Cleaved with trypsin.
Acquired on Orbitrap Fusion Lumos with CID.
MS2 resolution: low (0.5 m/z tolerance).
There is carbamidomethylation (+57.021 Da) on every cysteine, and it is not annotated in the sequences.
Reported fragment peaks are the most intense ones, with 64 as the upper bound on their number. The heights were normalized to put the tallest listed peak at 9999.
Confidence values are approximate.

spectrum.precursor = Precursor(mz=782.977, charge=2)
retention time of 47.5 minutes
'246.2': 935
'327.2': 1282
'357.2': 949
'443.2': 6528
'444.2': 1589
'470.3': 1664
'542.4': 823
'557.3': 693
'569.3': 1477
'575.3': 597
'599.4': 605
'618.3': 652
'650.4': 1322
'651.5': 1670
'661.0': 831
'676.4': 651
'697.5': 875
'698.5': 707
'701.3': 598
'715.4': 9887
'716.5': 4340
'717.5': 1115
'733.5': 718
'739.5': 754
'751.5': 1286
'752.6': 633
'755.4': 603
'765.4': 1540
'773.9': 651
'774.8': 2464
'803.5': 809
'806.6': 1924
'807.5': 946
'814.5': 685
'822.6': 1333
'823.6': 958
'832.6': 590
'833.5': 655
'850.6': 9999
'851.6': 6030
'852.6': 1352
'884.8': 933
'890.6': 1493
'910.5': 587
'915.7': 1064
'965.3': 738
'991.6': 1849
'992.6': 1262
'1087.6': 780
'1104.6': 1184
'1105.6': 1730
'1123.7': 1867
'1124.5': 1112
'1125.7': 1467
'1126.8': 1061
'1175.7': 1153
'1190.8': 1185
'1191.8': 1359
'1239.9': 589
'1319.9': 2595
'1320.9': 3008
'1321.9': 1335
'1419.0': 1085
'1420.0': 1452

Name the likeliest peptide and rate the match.
1. IGRLPITVPSGVEVK, high, 99%

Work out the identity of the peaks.
246.2: y2, 327.2: b3, 357.2: y3-H2O, 618.3: y6, 650.4: b6, 715.4: y7, 716.5: y7 isotope, 733.5: b7-H2O, 751.5: b7, 752.6: b7 isotope, 773.9: parent-H2O 2+, 814.5: y8, 832.6: b8-H2O, 833.5: b8-NH3, 850.6: b8, 851.6: b8 isotope, 915.7: y9, 1125.7: y11, 1126.8: y11 isotope, 1190.8: b12, 1319.9: b13, 1419.0: b14

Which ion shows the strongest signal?
Peak m/z 850.6 -> b8: the first 8 residues (IGRLPITV), charge 1+.

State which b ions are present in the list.
b3, b6, b7, b8, b12, b13 and b14.

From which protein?
Large ribosomal subunit protein uL6 (rplF, U1G9S0), residues 4 to 18.

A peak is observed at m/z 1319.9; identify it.
mz=1319.9; ion=b13; description=the first 13 residues (IGRLPITVPSGVE), charge 1+